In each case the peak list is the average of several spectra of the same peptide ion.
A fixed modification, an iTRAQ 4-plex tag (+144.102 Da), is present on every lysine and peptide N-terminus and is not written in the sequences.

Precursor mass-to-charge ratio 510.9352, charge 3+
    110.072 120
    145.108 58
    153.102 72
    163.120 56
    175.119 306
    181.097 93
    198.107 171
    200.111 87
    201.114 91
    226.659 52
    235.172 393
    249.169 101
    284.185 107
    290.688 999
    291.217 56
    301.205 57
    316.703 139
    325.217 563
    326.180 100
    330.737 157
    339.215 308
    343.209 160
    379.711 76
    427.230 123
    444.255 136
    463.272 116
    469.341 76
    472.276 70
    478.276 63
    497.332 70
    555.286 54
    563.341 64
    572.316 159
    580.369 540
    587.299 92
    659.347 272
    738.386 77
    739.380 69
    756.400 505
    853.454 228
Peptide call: RPVT[+79.9663]PPSQTPAR (99%)
Molecular formula: C60[13C]3H108N20[15N]O21P
Theoretical neutral mass: 1529.7837 Da
Matched intensity: 63%
Bonds covered: 8 of 11
Protein: U5 small nuclear ribonucleoprotein TSSC4 (Tssc4, Q9JHE7)
Species: Mus musculus
Order not fixed by the main ion series: R1-V3, P10-A11
Ions assigned: 175.119: y(1); 343.209: y(3); 444.255: y(4); 572.316: y(5); 659.347: y(6); 756.400: y(7); 853.454: y(8); 427.230: y(8)^2+; 497.332: b(3); 249.169: b(3)^2+; 326.180: y(3)-17; 555.286: y(5)-17; 738.386: y(7)-18; 739.380: y(7)-17; 580.369: b(4)-98; 290.688: b(4)-98^2+; 339.215: b(5)-98^2+; 469.341: a(3); 478.276: parent-98^3+; 145.108: intact tag

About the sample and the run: The biological source of the sample is Mus musculus. Method used for fragmentation: HCD.